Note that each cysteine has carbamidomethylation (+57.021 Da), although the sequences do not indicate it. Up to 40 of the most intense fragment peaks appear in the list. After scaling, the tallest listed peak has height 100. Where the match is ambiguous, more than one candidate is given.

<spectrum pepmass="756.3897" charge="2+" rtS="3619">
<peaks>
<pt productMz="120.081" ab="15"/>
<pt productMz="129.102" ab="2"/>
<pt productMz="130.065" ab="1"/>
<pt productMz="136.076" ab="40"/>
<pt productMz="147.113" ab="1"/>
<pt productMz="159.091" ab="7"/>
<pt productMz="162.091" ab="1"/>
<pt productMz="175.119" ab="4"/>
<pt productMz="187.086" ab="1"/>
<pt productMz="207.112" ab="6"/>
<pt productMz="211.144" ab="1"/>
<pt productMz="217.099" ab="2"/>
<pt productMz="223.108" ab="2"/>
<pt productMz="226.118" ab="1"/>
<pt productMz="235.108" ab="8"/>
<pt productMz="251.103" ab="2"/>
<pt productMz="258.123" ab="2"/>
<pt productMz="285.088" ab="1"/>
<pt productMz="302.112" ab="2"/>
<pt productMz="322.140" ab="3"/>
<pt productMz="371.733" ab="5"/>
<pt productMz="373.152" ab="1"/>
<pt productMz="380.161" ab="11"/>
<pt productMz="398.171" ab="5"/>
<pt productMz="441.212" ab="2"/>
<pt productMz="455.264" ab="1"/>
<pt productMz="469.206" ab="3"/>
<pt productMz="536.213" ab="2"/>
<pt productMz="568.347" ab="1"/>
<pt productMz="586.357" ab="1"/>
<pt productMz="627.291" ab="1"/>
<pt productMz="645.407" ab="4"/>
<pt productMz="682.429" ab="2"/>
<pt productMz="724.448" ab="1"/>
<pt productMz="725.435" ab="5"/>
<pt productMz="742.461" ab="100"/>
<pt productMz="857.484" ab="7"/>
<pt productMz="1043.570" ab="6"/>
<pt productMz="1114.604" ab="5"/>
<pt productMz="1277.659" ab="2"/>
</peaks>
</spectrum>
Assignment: FSYAWDPPFLLR (confidence 0.99)
Calculated mass: 1510.7609 Da
Mass error: +2.6 ppm
Matched intensity: 94%
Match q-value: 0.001
Precursor neutral mass: 1510.765 Da
Order taken from the database: F1-S2, P8-L11
Labelled peaks:
mz,ion
120.081,immonium F
136.076,immonium Y
159.091,immonium W
175.119,y1
207.112,a2
217.099,b2-H2O
223.108,SY-CO internal
235.108,b2
251.103,SY internal
258.123,AW internal
302.112,WD internal
322.140,SYA internal
371.733,y6 2+
373.152,AWD internal
380.161,b3-H2O
398.171,b3
441.212,a4
455.264,PPFL internal
469.206,b4
536.213,YAWD internal
568.347,PPFLL internal
645.407,y5
725.435,y6-NH3
742.461,y6
857.484,y7
1043.570,y8
1114.604,y9
1277.659,y10

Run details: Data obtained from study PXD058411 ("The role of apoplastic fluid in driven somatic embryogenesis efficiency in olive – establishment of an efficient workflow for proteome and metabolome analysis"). Organism of origin: Olea europaea subsp. europaea. Sample details: strain: cultivar Galega vulgar, embryogenic line; material: conditioned culture medium (secretome). Digestion: trypsin. MS used: Orbitrap Exploris 240.